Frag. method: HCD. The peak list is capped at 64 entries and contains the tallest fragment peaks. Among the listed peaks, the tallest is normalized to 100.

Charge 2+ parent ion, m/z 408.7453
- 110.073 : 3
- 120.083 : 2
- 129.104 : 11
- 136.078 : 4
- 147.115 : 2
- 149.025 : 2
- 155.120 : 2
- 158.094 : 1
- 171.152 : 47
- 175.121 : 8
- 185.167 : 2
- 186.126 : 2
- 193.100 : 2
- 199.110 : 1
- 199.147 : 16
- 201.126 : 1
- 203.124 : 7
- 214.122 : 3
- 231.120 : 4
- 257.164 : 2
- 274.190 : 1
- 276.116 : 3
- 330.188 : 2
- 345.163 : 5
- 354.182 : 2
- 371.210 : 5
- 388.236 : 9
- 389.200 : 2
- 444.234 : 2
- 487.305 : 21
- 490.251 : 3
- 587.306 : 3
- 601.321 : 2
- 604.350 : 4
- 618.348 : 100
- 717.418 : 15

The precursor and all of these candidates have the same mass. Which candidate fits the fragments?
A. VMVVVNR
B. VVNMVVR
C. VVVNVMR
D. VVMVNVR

Result: D, VVMVNVR.

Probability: 99%
Labelled peaks:
158.09 → y1-NH3
171.15 → a2
175.12 → y1
186.13 → internal VN-CO
199.15 → b2
203.12 → internal VM-CO
214.12 → internal VN
231.12 → internal VM
257.16 → y2-NH3
274.19 → y2
330.19 → b3
345.16 → internal MVN
371.21 → y3-NH3
388.24 → y3
444.23 → internal VMVN
487.31 → y4
601.32 → y5-NH3
618.35 → y5
717.42 → y6